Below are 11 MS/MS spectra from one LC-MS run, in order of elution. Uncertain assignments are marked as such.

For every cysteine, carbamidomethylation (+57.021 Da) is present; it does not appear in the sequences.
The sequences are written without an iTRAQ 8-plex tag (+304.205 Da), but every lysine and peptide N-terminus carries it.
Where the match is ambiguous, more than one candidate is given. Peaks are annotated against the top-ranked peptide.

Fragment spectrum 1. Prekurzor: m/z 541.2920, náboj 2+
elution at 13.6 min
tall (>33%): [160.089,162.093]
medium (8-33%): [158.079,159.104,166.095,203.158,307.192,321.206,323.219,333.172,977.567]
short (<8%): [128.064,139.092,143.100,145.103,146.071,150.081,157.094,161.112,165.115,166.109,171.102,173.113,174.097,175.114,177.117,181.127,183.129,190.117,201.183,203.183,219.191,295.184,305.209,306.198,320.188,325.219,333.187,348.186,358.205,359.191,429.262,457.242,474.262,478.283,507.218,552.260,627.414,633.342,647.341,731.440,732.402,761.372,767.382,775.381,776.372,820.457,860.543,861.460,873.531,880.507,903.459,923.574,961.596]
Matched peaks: nothing assigned
Assignment: no confident match
Precursor neutral mass: 1080.569 Da

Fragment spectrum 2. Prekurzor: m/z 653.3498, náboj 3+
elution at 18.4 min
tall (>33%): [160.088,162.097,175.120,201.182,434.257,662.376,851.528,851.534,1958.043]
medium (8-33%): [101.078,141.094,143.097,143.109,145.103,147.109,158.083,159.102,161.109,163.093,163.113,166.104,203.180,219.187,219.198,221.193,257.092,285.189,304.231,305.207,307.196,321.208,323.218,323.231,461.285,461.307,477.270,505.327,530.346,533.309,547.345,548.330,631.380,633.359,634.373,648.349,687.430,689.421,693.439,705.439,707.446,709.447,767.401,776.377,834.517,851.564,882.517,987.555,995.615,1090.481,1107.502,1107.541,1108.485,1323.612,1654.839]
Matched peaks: 175.120 is y1 | 851.534 is y4 | 434.257 is b1 | 662.376 is b3 | 1107.502 is b7 | 834.517 is y4-NH3 | 1090.481 is b7-NH3 | 505.327 is a2 | 634.373 is a3 | 1958.043 is precursor
Assignment: EVENSEDPKFR - fairly high
Error: -4.6 ppm | Share of listed intensity explained: 27% | Protein: Vinculin (Vcl, Q64727) | Organism: Mus musculus | Precursor neutral mass: 1957.028 Da

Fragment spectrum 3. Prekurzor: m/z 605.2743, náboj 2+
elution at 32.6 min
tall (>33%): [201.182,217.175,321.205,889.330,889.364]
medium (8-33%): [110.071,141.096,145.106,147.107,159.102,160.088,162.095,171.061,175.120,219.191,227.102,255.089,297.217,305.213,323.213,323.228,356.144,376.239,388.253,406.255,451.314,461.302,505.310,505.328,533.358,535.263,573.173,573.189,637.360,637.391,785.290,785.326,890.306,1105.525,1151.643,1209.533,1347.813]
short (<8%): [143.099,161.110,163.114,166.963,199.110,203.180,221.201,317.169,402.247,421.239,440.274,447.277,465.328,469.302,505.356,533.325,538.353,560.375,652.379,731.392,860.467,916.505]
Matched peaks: nothing assigned
Assignment: unknown
Precursor neutral mass: 1208.534 Da

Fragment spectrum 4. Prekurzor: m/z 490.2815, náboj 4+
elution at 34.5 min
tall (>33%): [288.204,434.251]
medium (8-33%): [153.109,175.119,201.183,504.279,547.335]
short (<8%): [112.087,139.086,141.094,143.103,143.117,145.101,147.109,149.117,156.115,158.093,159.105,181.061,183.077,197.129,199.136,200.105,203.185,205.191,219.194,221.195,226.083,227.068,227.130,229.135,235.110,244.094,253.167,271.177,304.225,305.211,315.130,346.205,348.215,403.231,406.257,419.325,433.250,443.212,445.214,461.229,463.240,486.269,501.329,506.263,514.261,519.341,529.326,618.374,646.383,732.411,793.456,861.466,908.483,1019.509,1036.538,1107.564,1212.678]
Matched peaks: nothing assigned
Assignment: unknown
Precursor neutral mass: 1957.097 Da

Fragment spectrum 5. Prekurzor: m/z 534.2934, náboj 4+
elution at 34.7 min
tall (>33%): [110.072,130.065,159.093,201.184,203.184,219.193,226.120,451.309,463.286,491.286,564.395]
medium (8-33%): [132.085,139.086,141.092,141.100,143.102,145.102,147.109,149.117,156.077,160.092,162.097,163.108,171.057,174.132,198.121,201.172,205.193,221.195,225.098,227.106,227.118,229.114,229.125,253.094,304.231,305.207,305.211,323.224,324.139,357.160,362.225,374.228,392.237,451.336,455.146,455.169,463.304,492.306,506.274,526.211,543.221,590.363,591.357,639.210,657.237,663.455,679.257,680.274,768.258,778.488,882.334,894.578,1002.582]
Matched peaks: 451.309 is y1 | 564.395 is y2 | 778.488 is y4 | 1002.582 is y6 | 491.286 is b1 | 463.286 is a1 | 455.146 is internal DHSD | 543.221 is internal PQMAD | 680.274 is internal PQMADH | 110.072 is H immonium | 305.211 is intact tag
Assignment: WVPQMADHSDVLK - fairly high
Error: -2.7 ppm | Share of listed intensity explained: 28% | Protein: Hydroxymethylglutaryl-CoA lyase, mitochondrial (Hmgcl, P38060) | Organism: Mus musculus | Precursor neutral mass: 2133.144 Da

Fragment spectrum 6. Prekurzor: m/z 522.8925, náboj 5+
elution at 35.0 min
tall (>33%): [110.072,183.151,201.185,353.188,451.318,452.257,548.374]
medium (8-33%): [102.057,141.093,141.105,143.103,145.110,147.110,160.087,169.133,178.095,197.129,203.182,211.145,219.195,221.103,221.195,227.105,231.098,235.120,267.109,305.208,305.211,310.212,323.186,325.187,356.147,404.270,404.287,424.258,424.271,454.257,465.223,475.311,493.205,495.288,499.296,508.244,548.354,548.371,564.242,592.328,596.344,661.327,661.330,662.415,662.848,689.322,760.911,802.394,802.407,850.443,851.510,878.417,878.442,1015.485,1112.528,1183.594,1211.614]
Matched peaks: 451.318 is y1 | 548.371 is y2 | 662.415 is y3 | 1211.614 is b8 | 662.848 is b9++ | 760.911 is b11-H2O++ | 110.072 is H immonium | 305.211 is intact tag
Assignment: VAPEEHPM(ox)LLTEAPLNPK - fairly high
Error: -3.3 ppm | Share of listed intensity explained: 15% | Protein: Actin, cytoplasmic 1 (Actb, Q3UBP6) | Organism: Mus musculus | Precursor neutral mass: 2609.426 Da

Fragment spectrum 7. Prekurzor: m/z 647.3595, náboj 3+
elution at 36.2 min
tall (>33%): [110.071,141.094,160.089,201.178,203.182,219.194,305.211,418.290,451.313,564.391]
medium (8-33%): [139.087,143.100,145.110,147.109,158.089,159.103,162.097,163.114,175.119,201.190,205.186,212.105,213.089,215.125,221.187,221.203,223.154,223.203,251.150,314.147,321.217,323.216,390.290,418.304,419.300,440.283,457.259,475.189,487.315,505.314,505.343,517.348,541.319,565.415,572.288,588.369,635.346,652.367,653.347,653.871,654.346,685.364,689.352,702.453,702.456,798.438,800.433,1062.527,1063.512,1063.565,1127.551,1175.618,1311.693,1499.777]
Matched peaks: 451.313 is y1 | 564.391 is y2 | 418.290 is b1 | 652.367 is b3 | 487.315 is b2-H2O | 588.369 is b3-CH4SO | 1175.618 is b8-CH4SO | 110.071 is H immonium | 305.211 is intact tag
Assignment: ISM(ox)PDFDLHLK - fairly high
Error: -6.8 ppm | Share of listed intensity explained: 31% | Protein: AHNAK nucleoprotein (Ahnak, E9Q616) | Organism: Mus musculus | Precursor neutral mass: 1939.057 Da

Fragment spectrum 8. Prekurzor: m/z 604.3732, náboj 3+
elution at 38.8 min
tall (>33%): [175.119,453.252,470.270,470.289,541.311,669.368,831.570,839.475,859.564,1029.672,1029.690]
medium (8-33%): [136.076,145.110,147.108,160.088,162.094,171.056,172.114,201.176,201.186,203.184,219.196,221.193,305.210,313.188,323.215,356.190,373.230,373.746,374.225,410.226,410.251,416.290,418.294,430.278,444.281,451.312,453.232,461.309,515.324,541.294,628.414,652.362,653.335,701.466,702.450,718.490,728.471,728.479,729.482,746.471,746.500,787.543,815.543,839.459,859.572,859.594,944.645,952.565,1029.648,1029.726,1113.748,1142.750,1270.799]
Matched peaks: 175.119 is y1 | 470.270 is y4 | 541.311 is y5 | 669.368 is y6 | 839.475 is y8 | 952.565 is y9 | 461.309 is b1 | 323.215 is b3++ | 746.471 is b4 | 373.746 is b4++ | 859.564 is b5 | 1029.672 is b7 | 1142.750 is b8 | 1270.799 is b9 | 356.190 is y3-NH3 | 453.252 is y4-NH3 | 628.414 is b3-NH3 | 728.471 is b4-H2O | 718.490 is a4 | 831.570 is a5 | 313.188 is internal LQA | 305.210 is intact tag
Assignment: RLATLLGLQAPPTR - high
Error: -6.5 ppm | Share of listed intensity explained: 49% | Protein: Eukaryotic translation initiation factor 3 subunit A (Eif3a, P23116) | Organism: Mus musculus | Precursor neutral mass: 1810.098 Da

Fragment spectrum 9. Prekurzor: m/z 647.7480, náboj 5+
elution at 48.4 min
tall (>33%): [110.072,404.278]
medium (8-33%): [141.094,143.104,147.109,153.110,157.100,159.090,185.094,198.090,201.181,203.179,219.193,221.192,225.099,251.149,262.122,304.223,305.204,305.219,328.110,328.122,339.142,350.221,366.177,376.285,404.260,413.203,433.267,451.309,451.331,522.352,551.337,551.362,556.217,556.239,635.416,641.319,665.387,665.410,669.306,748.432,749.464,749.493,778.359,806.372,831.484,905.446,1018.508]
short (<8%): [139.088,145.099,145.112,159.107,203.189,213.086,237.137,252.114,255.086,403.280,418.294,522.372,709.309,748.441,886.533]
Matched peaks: 522.352 is y2 | 886.533 is y5 | 404.278 is b1 | 665.387 is b3 | 376.285 is a1 | 328.110 is internal PDD | 366.177 is internal DLH | 556.217 is internal PDDLD | 669.306 is internal PDDLDL | 110.072 is H immonium
Assignment: VFNTTPDDLDLHVIYDVSHNIAK - low
Precursor neutral mass: 3233.704 Da

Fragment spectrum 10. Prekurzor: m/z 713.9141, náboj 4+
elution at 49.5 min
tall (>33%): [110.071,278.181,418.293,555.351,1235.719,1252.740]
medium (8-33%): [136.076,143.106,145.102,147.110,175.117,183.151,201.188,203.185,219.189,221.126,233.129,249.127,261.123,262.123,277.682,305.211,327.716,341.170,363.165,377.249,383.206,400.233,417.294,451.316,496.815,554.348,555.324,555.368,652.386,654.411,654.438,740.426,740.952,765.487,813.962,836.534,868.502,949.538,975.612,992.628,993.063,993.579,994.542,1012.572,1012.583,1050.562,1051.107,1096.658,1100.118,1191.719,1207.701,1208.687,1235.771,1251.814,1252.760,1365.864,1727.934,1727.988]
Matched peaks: 175.117 is y1 | 400.233 is y3 | 992.628 is y8 | 496.815 is y8++ | 1252.760 is y10 | 1365.864 is y11 | 813.962 is y13++ | 1727.988 is y14 | 949.538 is y16++ | 993.063 is y17++ | 1100.118 is y19++ | 418.293 is b1 | 555.351 is b2 | 278.181 is b2++ | 327.716 is b3++ | 377.249 is b4++ | 1012.572 is b7 | 383.206 is y3-NH3 | 652.386 is y5-NH3 | 765.487 is y6-NH3 | 975.612 is y8-NH3 | 1235.719 is y10-NH3 | 1208.687 is b9-H2O | 233.129 is internal PY-CO | 261.123 is internal PY | 363.165 is internal TFN | 110.071 is H immonium | 136.076 is Y immonium | 305.211 is intact tag
Assignment: IHVVDSGLTFNLPYPLILRPQR - high
Error: -3.7 ppm | Share of listed intensity explained: 54% | Protein: Cytosolic phospholipase A2 (Pla2g4a, P47713) | Organism: Mus musculus | Precursor neutral mass: 2851.627 Da

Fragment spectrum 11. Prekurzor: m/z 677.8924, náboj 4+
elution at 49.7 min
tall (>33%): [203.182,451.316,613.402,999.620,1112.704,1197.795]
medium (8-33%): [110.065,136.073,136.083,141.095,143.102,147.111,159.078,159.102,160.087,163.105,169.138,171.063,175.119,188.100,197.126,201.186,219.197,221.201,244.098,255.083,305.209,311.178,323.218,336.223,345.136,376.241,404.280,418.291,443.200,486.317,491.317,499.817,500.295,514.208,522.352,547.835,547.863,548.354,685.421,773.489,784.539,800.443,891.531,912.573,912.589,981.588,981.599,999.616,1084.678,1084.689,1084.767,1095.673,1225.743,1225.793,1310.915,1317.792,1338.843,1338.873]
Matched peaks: 451.316 is y1 | 522.352 is y2 | 685.421 is y3 | 800.443 is y4 | 336.223 is b3++ | 784.539 is b4 | 912.589 is b5 | 999.620 is b6 | 1112.704 is b7 | 1225.793 is b8 | 613.402 is b8++ | 1338.873 is b9 | 981.599 is b6-H2O | 491.317 is b6-H2O++ | 1095.673 is b7-NH3 | 1197.795 is a8 | 136.073 is Y immonium | 305.209 is intact tag
Assignment: RPILQSLLLPVMDQDYAK - high
Error: -5.6 ppm | Share of listed intensity explained: 40% | Protein: ER membrane protein complex subunit 1 (Emc1, Q8C7X2) | Organism: Mus musculus | Precursor neutral mass: 2707.540 Da

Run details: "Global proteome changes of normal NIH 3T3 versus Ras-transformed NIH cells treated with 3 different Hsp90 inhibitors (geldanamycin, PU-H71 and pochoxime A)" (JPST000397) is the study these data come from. The analysed material came from Mus musculus. Conditions of this sample: material: cultured fibroblast cells; time: 24 h treatment; medium: DMEM with 10% fetal bovine serum; mixed in run: normal NIH-3T3 and Ras-transformed NIH-3T3 cells treated with vehicle (DMSO), geldanamycin, PU-H71 or pochoxime A. Peptides were produced with trypsin as the protease. The instrument was TripleTOF 5600.